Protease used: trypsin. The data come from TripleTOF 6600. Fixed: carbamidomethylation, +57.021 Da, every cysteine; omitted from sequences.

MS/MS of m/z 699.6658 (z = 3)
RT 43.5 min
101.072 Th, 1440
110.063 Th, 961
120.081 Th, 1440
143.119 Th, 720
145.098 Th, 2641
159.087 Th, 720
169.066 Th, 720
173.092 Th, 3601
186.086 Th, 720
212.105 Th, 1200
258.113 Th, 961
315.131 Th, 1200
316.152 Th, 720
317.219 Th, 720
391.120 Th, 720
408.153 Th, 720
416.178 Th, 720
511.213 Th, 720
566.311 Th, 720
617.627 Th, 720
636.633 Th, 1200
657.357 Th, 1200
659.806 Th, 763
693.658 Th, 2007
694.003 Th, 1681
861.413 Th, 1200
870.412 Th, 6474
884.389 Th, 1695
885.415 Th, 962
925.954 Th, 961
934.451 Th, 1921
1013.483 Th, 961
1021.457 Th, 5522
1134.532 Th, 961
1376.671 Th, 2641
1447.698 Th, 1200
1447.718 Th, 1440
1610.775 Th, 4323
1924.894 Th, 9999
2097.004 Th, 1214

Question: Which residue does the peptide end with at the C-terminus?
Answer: That is lysine (K).

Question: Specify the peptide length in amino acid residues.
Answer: It has 18 residues.

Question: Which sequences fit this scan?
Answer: ATGQEYAELLHEFMCAVK
P(correct): 0.99

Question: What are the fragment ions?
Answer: [(101.072, "immonium Q"), (120.081, "immonium F"), (145.098, "a2"), (173.092, "b2"), (186.086, "internal GQ"), (212.105, "b3-H2O"), (315.131, "internal GQE"), (317.219, "y3"), (416.178, "internal TGQE"), (693.658, "p-H2O^3"), (861.413, "y14-H2O^2"), (870.412, "y14^2"), (884.389, "y7"), (934.451, "y15^2"), (1013.483, "y17^2"), (1021.457, "y8"), (1134.532, "y9"), (1376.671, "y11"), (1447.698, "y12"), (1610.775, "y13"), (1924.894, "y16")]

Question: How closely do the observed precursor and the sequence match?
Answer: From the calculated m/z, 699.6642, an error of +2.3 ppm follows.